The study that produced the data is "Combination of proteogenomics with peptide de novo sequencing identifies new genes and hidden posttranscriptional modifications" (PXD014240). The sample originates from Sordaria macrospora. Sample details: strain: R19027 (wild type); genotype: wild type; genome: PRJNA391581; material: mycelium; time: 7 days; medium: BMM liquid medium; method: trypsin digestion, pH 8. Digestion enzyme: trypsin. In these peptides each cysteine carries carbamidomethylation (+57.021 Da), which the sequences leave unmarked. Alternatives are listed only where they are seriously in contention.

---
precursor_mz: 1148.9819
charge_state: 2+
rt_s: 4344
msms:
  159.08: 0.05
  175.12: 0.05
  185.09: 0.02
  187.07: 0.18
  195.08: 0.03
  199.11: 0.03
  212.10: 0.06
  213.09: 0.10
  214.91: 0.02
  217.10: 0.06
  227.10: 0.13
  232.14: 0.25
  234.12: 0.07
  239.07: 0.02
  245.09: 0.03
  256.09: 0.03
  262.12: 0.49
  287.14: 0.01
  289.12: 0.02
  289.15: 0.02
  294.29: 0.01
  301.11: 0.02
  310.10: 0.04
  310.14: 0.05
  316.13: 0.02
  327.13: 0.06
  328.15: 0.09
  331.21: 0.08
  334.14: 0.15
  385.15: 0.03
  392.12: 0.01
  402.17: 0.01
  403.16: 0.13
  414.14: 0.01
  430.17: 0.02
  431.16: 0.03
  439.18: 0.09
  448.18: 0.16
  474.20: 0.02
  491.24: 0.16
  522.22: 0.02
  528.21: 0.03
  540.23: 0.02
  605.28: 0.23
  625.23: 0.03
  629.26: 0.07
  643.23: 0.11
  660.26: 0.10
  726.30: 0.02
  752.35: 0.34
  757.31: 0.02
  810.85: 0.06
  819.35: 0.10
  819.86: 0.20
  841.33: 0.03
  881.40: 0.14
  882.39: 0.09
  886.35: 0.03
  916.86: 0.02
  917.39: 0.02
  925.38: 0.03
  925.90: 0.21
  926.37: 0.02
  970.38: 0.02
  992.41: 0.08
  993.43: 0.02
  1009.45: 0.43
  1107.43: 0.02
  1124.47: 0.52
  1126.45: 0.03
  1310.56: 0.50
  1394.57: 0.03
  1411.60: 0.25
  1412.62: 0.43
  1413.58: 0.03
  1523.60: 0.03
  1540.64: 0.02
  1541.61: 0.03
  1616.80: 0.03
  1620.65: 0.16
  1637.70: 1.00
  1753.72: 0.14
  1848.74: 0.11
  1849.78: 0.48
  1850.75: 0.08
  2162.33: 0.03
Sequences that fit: {"GEFNPDPETWDQEFNCVGR": "very high, 99%"}
Mods: only the fixed ones
Molecular formula: C99H137N27O35S
Precursor mass error: +0.1 ppm
Cleavages seen: 16 of 18
Source protein: tyrosinase (SMACR_01459, A0A8S8ZTB1)
Organism: Sordaria macrospora
Neutral mass: 2295.949 Da
Annotation: 175.12: y1, 232.14: y2, 331.21: y3, 491.24: y4, 605.28: y5, 752.35: y6, 881.40: y7, 1009.45: y8, 1124.47: y9, 1310.56: y10, 1411.60: y11, 1540.64: y12, 1637.70: y13, 819.35: y13 2+, 1849.78: y15, 925.38: y15 2+, 187.07: b2, 334.14: b3, 448.18: b4, 660.26: b6, 757.31: b7, 886.35: b8, 992.41: y8-NH3, 1394.57: y11-NH3, 1620.65: y13-NH3, 810.85: y13-NH3 2+, 316.13: b3-H2O, 430.17: b4-H2O, 431.16: b4-NH3, 528.21: b5-NH3, 643.23: b6-NH3, 970.38: b9-NH3, 159.08: a2, 185.09: internal PD-CO, 199.11: internal PE-CO, 212.10: internal NP, 213.09: internal PD, 227.10: internal PE, 234.12: internal FN-CO, 262.12: internal FN, 310.14: internal PDP, 327.13: internal NPD, 328.15: internal PET, 385.15: internal TWD-H2O, 403.16: internal TWD, 439.18: internal PDPE, 474.20: internal FNPD, 540.23: internal PDPET, 629.26: internal PETWD